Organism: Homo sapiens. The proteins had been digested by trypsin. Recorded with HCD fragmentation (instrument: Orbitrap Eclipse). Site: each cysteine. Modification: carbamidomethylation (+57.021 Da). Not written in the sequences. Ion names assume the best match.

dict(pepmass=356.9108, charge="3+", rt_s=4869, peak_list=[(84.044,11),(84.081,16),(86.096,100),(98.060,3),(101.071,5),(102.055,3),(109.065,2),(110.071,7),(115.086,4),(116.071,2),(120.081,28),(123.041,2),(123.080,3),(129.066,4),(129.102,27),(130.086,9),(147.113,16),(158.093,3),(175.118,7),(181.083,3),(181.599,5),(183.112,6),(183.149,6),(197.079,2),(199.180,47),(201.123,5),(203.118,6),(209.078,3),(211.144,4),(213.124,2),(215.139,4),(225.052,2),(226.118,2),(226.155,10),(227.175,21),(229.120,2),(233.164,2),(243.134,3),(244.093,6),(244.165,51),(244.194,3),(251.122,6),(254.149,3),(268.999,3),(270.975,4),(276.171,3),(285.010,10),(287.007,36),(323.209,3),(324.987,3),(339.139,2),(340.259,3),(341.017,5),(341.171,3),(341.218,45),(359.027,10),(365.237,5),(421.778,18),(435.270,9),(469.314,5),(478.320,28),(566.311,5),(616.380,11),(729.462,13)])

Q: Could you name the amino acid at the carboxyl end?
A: Lysine [K].

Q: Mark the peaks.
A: y1 = 147.113, y2 = 244.165, y3 = 341.218, y4 = 469.314, y5 = 616.380, y6 = 729.462, y6++ = 365.237, y7++ = 421.778, y8++ = 478.320, b2 = 227.175, b3 = 340.259, y1-H2O = 129.102, y1-NH3 = 130.086, y2-H2O = 226.155, y3-H2O = 323.209, a2 = 199.180, internal FK = 276.171, K-NH3 immonium = 84.081, L/I immonium = 86.096, F immonium = 120.081

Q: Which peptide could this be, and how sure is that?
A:
1. ILLLFKPPK: very high, 99%

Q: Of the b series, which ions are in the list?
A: b2 and b3.

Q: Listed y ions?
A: y1, y2, y3, y4, y5, y6, y7 and y8.

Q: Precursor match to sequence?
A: The calculated m/z is 356.9108, so the error is -0.1 ppm.

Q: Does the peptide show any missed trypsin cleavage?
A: No site was missed.